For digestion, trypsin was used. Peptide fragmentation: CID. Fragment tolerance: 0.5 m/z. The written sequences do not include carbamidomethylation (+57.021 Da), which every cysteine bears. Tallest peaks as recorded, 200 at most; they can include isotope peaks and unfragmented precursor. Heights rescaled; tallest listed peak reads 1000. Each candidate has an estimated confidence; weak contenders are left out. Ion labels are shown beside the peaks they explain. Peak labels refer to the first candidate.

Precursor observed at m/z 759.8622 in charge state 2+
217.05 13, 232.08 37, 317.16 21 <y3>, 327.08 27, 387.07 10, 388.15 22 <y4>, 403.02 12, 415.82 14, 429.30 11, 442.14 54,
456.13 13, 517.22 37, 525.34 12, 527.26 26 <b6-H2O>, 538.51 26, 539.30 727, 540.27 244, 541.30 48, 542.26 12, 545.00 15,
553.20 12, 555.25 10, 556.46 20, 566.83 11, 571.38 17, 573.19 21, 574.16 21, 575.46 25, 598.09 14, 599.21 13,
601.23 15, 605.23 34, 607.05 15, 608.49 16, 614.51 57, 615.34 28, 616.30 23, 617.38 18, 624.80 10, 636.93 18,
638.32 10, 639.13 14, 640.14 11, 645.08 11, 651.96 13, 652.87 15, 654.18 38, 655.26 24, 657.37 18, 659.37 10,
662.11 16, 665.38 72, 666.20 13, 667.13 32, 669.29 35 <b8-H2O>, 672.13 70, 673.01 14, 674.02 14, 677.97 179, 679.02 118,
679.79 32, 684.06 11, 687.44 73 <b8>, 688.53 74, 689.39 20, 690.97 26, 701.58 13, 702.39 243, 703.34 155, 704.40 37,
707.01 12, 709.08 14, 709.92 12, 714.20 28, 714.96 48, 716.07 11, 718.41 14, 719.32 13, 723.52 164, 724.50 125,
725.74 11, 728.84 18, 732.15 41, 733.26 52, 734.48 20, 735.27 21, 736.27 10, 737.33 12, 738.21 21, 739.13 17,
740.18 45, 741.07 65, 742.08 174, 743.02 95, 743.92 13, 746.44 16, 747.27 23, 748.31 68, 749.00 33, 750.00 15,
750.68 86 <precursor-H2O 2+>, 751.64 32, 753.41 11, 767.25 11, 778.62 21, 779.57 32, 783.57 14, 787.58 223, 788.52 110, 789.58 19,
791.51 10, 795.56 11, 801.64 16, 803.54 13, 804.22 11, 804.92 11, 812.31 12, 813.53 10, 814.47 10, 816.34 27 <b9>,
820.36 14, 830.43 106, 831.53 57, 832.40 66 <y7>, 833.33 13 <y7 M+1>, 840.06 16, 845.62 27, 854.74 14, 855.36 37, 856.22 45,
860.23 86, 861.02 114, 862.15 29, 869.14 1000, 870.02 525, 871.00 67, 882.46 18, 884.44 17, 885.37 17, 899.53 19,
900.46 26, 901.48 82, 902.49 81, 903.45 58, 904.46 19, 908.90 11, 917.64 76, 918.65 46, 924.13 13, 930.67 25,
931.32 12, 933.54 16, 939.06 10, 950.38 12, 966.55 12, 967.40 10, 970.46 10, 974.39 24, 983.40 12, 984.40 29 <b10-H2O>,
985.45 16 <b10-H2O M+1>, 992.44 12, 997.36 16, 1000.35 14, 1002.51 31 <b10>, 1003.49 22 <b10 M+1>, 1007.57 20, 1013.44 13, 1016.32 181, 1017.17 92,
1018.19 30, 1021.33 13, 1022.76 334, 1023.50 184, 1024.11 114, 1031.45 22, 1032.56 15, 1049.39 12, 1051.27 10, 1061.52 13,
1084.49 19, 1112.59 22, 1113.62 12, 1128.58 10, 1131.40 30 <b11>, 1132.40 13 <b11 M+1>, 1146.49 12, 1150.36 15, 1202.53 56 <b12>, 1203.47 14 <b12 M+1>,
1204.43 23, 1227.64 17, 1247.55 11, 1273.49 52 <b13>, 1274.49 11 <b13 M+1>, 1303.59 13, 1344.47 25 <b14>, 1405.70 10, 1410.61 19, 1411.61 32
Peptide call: (ac)-ASATTAAAEWEAAAR (confidence 0.90)
Formula: C64H99N19O24; Mass error: -0.8 ppm; Backbone bonds with an ion: 7 of 14; Measured neutral mass: 1517.710 Da